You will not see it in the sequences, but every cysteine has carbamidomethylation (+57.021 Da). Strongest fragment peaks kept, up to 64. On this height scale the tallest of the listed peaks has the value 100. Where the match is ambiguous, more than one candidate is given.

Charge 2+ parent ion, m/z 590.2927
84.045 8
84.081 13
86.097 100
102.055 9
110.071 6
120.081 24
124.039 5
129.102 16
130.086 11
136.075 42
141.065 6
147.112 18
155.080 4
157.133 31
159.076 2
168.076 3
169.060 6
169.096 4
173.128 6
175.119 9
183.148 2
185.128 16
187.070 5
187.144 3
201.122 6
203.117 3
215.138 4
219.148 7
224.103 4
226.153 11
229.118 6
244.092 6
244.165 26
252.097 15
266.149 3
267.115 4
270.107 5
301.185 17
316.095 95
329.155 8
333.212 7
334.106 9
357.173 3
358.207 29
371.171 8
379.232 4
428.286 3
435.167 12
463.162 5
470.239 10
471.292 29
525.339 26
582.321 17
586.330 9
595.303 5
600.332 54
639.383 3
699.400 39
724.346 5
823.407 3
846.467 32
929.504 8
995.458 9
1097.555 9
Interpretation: LAGDVEFDSVK 70%; anything else 30%
Fragment assignments: immonium L/I 86.097, a2 157.133, immonium F 120.081, y1 147.112, b2 185.128, y1-H2O 129.102, immonium K-NH3 84.081, y1-NH3 130.086, immonium E 102.055, y9 995.458, immonium E-H2O 84.045, y3 333.212, int(AGD) 244.092, y6 724.346, y5 595.303, y7 823.407, b4 357.173

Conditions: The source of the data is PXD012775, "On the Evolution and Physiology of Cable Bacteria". The sample comes from Candidatus Electronema. Sediment bead-beaten in Tris buffer; supernatant aliquots lyophilized, treated with 0–100% formic acid, SDS-PAGE with 8 M urea loading buffer, in-gel digestion; label-free nanoLC-MS/MS (Ultimate3000, Q Exactive, HCD); searched against Ca. Electronema GS draft genome. Sample conditions: material: freshwater sediment enrichment lysate. The proteins were cleaved with trypsin. Instrument of acquisition: Q Exactive. The software merged each recognised isotope cluster into one peak at charge 1.